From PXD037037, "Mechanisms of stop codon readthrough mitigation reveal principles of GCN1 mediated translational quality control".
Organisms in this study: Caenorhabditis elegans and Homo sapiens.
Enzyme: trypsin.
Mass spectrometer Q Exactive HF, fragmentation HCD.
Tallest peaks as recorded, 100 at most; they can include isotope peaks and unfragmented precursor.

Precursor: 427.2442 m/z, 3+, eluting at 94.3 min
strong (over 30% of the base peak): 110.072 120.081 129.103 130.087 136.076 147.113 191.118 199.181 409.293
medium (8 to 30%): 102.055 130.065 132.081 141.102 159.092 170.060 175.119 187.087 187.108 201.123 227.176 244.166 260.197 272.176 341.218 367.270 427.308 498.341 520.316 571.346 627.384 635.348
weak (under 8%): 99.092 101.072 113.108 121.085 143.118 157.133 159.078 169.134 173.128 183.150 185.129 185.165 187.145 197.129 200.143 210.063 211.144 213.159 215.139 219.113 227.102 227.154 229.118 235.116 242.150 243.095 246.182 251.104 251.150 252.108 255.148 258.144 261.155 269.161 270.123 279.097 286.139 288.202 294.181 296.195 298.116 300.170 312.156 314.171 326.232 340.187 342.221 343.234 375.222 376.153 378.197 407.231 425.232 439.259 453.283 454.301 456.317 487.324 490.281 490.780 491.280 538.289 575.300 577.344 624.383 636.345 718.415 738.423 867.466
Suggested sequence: LWIENHLQVK
Confidence: almost certain, 99%
Could also be: -
Modified residues: none
Molecular formula: C60H94N16O15
Mass error: +1.8 ppm
Matched intensity: 27%
Cleavages seen: 7 of 9
Protein match: TOG domain-containing protein (gcn-1, B3CJ34)
Location: 1121-1130
Order not fixed by the main ion series: L1-W2, L7-Q8
Ion assignments:
ion	m/z
y_1	147.113
y_1-18	129.103
imm H	110.072
y_1-17	130.087
a_2	272.176
internal LQV	341.218
imm W	159.092
y_4^2	244.166
imm E	102.055
y_7	867.466
y_7-18^2	425.232
b_2	300.170
y_2	246.182
y_4	487.324
imm Q	101.072
y_6	738.423
internal LQV+i	342.221
y_5	624.383